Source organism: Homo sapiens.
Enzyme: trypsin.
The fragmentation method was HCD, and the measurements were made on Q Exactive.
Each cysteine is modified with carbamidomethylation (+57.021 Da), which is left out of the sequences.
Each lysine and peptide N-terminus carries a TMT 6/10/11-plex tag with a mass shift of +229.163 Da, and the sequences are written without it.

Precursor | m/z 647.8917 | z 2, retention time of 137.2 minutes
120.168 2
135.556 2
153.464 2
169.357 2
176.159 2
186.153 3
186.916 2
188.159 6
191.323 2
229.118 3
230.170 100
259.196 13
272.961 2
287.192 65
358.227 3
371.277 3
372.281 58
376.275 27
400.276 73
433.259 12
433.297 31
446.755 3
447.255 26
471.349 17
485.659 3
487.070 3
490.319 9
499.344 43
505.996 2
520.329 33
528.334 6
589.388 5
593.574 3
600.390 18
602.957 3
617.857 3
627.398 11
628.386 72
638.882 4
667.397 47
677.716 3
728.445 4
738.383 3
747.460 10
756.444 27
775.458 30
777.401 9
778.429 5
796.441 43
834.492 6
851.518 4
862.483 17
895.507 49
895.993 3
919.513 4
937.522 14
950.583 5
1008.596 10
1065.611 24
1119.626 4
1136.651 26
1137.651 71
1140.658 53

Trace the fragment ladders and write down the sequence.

Charge 2+ and m/z 647.8917 put the neutral mass of the precursor at 1293.769 Da.

y series, read from the C-terminus, beginning at water plus a proton (19.018):
y1 376.275: +357.257 = K(+229.16)
y2 433.297: +57.022 = G
y3 520.329: +87.032 = S
y4 667.397: +147.068 = F
y5 796.441: +129.044 = E
y6 895.507: +99.066 = V
y7 1008.596: +113.089 = L/I
Last y ion to MH+: 286.18 = G with the terminal +229.16

b ladder as read from the N-terminus, with a proton (1.007) as the base:
b1 287.192: +286.185 = G with the terminal +229.16
b2 400.276: +113.084 = L/I
b3 499.344: +99.068 = V
b4 628.386: +129.042 = E
b5 775.458: +147.072 = F
b6 862.483: +87.025 = S
b7 919.513: +57.030 = G
From the last b ion to the whole peptide (MH+, less water): 357.25 = K(+229.16)

The matched peptide reads GIVEFSGK and has a calculated mass of 1293.770 Da. Note that the steps do not separate L from I.

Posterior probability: 99%
Interpreted peaks: {"int. VE": 229.118, "cleaved tag": 230.170, "a1": 259.196, "b1": 287.192, "a2": 372.281, "y1": 376.275, "b2": 400.276, "y2": 433.297, "a3": 471.349, "b3": 499.344, "y3": 520.329, "a4": 600.390, "b4": 628.386, "p-H2O++": 638.882, "y4": 667.397, "a5": 747.460, "b5": 775.458, "y5-H2O": 778.429, "y5": 796.441, "a6": 834.492, "b6": 862.483, "y6": 895.507, "b7": 919.513, "y7": 1008.596}